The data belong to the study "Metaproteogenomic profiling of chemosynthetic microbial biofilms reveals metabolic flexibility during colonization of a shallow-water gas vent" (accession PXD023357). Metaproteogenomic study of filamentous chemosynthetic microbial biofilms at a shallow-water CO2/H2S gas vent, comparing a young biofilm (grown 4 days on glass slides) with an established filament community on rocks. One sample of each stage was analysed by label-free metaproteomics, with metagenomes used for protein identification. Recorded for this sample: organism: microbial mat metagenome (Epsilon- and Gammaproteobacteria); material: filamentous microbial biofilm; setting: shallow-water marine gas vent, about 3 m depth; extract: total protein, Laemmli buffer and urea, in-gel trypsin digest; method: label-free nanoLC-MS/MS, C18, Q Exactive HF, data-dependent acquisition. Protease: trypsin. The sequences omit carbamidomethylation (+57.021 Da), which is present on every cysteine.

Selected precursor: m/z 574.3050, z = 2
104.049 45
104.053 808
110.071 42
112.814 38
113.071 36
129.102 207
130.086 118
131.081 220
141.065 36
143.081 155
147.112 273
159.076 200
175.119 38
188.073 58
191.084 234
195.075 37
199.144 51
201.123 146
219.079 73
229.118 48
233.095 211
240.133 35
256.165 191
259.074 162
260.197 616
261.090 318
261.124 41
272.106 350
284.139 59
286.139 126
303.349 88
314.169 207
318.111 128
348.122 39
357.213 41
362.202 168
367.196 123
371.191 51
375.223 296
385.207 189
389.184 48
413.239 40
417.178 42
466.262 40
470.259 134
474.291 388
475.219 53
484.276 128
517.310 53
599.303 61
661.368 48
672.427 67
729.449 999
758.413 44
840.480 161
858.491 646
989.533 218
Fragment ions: 147.112 (y1); 260.197 (y2); 375.223 (y3); 474.291 (y4); 672.427 (y6); 729.449 (y7); 858.491 (y8); 989.533 (y9); 159.076 (b2); 129.102 (y1-18); 130.086 (y1-17); 357.213 (y3-18); 840.480 (y8-18); 141.065 (b2-18); 272.106 (b3-18); 131.081 (a2); 191.084 (internal-SM-28); 199.144 (internal-VV); 201.123 (internal-DI-28); 219.079 (internal-SM); 229.118 (internal-DI); 233.095 (internal-ME-28); 256.165 (internal-GVV); 261.090 (internal-ME); 286.139 (internal-EGV); 314.169 (internal-VVD); 318.111 (internal-MEG); 348.122 (internal-SME); 385.207 (internal-EGVV); 413.239 (internal-VVVD); 417.178 (internal-MEGV); 104.053 (immonium M)
Likeliest peptide: ASMEGVVVDIK
Probability: 0.99
Modifications: none | Molecular formula: C49H86N12O17S | Monoisotopic mass: 1146.5955 Da | Intensity explained: 81% | Bonds covered: 8 of 10 | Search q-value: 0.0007